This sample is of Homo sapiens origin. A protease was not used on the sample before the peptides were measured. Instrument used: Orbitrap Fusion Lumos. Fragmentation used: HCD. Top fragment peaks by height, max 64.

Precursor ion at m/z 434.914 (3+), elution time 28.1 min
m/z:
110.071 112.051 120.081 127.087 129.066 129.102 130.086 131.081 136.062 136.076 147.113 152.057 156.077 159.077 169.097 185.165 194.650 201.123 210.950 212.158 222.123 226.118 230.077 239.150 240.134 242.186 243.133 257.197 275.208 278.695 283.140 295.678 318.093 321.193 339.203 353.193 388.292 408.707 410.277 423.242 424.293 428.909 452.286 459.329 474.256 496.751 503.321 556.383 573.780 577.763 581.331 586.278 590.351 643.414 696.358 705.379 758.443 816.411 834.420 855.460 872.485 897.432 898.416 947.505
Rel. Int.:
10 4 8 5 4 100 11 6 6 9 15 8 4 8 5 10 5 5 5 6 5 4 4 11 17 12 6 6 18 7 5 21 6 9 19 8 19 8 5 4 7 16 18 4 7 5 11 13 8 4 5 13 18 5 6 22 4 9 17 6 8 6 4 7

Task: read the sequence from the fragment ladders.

The precursor sits at m/z 434.914 with charge 3+, so the neutral mass is 1301.720 Da.

Beginning at water plus a proton (19.018), read the y ions from the C-terminus:
y1 147.113: +128.095 = K
y2 275.208: +128.095 = K
y3 388.292: +113.084 = L/I
y4 503.321: +115.029 = D
y5 590.351: +87.030 = S
y6 705.379: +115.028 = D
y7 834.420: +129.041 = E
y8 947.505: +113.085 = L/I
From: last y ion; to: whole peptide (MH+); difference: 355.22 = unidentified residues

The steps fix {355.22}LEDSDLKK, where a mass stands for residues that they leave open. Any L could be I.

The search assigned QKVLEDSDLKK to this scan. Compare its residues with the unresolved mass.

The gap of 355.22 is QKV, calculated 355.222.
The whole peptide comes to 1301.719 Da, against 1301.720 measured.

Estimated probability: 99%
What each peak is: 120.081 = b2-18^2, 129.102 = y1-18, 130.086 = y1-17, 147.113 = y1, 194.650 = y3^2, 239.150 = b2-18, 240.134 = b2-17, 242.186 = int. LK, 243.133 = int. LE, 257.197 = y2-18, 275.208 = y2, 295.678 = y5^2, 318.093 = int. DSD, 339.203 = b3-17, 353.193 = y6^2, 388.292 = y3, 408.707 = y7-18^2, 428.909 = parent-18^3, 452.286 = b4-17, 474.256 = y8^2, 503.321 = y4, 581.331 = b5-17, 590.351 = y5, 696.358 = b6-17, 705.379 = y6, 816.411 = y7-18, 834.420 = y7, 897.432 = b8-18, 898.416 = b8-17, 947.505 = y8